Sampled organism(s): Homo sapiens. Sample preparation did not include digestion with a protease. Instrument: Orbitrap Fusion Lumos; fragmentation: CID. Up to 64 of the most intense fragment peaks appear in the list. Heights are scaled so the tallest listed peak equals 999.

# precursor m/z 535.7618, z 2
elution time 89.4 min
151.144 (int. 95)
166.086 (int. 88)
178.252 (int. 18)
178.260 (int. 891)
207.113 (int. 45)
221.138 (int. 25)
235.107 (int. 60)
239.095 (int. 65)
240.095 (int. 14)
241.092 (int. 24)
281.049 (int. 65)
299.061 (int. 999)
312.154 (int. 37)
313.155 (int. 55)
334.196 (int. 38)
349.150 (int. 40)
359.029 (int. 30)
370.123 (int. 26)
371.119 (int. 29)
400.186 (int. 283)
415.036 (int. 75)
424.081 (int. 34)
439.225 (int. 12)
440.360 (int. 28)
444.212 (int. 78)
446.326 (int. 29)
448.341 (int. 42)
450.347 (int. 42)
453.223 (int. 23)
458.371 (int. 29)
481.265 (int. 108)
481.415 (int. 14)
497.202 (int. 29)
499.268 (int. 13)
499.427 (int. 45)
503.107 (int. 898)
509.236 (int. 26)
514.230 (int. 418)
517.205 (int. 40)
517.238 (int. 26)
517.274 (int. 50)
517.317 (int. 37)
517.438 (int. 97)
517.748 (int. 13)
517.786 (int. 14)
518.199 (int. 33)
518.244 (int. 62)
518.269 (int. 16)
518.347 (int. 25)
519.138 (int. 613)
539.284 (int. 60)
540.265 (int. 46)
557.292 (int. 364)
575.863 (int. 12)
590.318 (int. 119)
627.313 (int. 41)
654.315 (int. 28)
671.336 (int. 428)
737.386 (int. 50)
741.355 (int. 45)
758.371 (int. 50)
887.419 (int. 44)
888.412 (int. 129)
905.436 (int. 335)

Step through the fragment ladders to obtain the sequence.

The precursor appears at m/z 535.7618 with charge 2+; its neutral mass is 1069.509 Da.

y-ion ladder, read starting at the C-terminus, from H2O plus a proton (19.018):
y1 166.086: +147.068 = F
y2 313.155: +147.069 = F
y3 400.186: +87.031 = S
y4 514.230: +114.044 = N
y5 627.313: +113.083 = L/I
y6 741.355: +114.042 = N
From the end of the y ladder to the whole peptide (MH+): 329.16 = a stretch of undetermined residues

Beginning at a proton (1.007), read the b ions from the N-terminus:
b(n) 444.212: +443.205 = a stretch of undetermined residues
b(n) 557.292: +113.080 = L/I
b(n) 671.336: +114.044 = N
b(n) 758.371: +87.035 = S
b(n) 905.436: +147.065 = F
Going from the last b ion to the whole peptide (MH+ minus water): 147.07 = F

What the steps support is {329.16}NLNSFF; they leave the rest open. L is written for L/I.

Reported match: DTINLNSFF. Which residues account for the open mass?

329.16 Da is DTI, whose residues add up to 329.159.
The peptide's calculated mass is 1069.508 Da.

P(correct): 99%
What each peak is: y1 = 166.086 | b3-H2O = 312.154 | y2 = 313.155 | internal NSF = 349.150 | y3 = 400.186 | b4 = 444.212 | y4-NH3 = 497.202 | y4 = 514.230 | b5-H2O = 539.284 | b5-NH3 = 540.265 | b5 = 557.292 | y5 = 627.313 | b6-NH3 = 654.315 | b6 = 671.336 | y6 = 741.355 | b7 = 758.371 | b8-H2O = 887.419 | b8-NH3 = 888.412 | b8 = 905.436